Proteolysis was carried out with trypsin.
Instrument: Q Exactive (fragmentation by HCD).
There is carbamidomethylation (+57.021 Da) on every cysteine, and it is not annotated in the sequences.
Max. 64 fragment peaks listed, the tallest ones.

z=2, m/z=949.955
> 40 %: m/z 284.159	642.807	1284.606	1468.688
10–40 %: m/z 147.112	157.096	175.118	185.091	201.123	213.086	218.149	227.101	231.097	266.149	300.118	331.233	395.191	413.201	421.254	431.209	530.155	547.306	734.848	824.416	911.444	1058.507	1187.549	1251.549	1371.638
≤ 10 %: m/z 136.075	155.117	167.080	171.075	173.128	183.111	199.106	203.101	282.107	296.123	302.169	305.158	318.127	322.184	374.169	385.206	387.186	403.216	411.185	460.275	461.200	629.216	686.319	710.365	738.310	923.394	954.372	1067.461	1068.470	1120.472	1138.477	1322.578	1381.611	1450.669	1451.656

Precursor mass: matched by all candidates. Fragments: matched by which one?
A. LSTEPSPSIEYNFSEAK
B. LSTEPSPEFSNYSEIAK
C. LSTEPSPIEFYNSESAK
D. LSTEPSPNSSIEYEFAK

B. In terms of matched b and y ions, the counts are 12 for A, 19 for B, 12 for C and 12 for D.

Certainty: confident
Matched peaks: 147.11 -> y1, 218.15 -> y2, 331.23 -> y3, 460.28 -> y4, 547.31 -> y5, 710.37 -> y6, 824.42 -> y7, 911.44 -> y8, 1058.51 -> y9, 1187.55 -> y10, 1284.61 -> y11, 642.81 -> y11^2, 1371.64 -> y12, 686.32 -> y12^2, 1468.69 -> y13, 734.85 -> y13^2, 201.12 -> b2, 302.17 -> b3, 431.21 -> b4, 1450.67 -> y13-H2O, 1451.66 -> y13-NH3, 183.11 -> b2-H2O, 284.16 -> b3-H2O, 413.20 -> b4-H2O, 173.13 -> a2, 403.22 -> a4, 157.10 -> internal PS-CO, 167.08 -> internal PS-H2O, 185.09 -> internal PS, 199.11 -> internal EP-CO, 203.10 -> internal TE-CO, 213.09 -> internal TE-H2O, 227.10 -> internal EP, 231.10 -> internal TE, 300.12 -> internal STE-H2O, 318.13 -> internal STE, 374.17 -> internal PEF, 411.19 -> internal EPSP, 461.20 -> internal SPEF, 738.31 -> internal PEFSNY, 136.08 -> imm. Y